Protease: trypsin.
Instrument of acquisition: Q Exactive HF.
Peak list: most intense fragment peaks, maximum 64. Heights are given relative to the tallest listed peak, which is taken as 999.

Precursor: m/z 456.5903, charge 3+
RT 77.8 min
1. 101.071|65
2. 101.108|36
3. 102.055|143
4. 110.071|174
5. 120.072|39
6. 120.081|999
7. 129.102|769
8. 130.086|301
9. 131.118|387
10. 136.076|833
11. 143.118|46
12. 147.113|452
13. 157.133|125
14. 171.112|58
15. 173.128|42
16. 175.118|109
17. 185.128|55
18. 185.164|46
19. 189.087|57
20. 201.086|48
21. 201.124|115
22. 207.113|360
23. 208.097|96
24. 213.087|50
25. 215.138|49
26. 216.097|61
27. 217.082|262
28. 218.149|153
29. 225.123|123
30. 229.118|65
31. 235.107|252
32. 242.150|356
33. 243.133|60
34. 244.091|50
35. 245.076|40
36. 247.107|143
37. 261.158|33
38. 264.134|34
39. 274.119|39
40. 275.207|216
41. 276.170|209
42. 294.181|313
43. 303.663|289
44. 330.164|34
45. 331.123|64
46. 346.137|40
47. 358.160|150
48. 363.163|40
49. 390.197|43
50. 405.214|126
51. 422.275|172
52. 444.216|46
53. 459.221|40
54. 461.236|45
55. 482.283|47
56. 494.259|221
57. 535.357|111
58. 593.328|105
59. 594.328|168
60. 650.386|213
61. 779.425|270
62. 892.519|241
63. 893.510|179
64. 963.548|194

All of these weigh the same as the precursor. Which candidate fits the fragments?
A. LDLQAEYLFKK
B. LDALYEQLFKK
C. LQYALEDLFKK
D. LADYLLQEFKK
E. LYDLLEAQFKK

Chosen: C (LQYALEDLFKK).

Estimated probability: 0.99
Matched peaks: 147.113: y1+ | 275.207: y2+ | 422.275: y3+ | 535.357: y4+ | 650.386: y5+ | 779.425: y6+ | 892.519: y7+ | 963.548: y8+ | 482.283: y8++ | 242.150: b2+ | 405.214: b3+ | 129.102: y1-H2O+ | 130.086: y1-NH3+ | 225.123: b2-NH3+ | 459.221: b4-NH3+ | 157.133: int. AL-CO | 185.128: int. AL | 201.124: int. DL-CO | 207.113: int. YA-CO | 215.138: int. LE-CO | 217.082: int. ED-CO | 229.118: int. DL | 235.107: int. YA | 243.133: int. LE | 245.076: int. ED | 261.158: int. LF | 276.170: int. FK | 358.160: int. LED | 363.163: int. QYA | 101.071: immonium Q | 101.108: immonium K | 102.055: immonium E | 120.081: immonium F | 136.076: immonium Y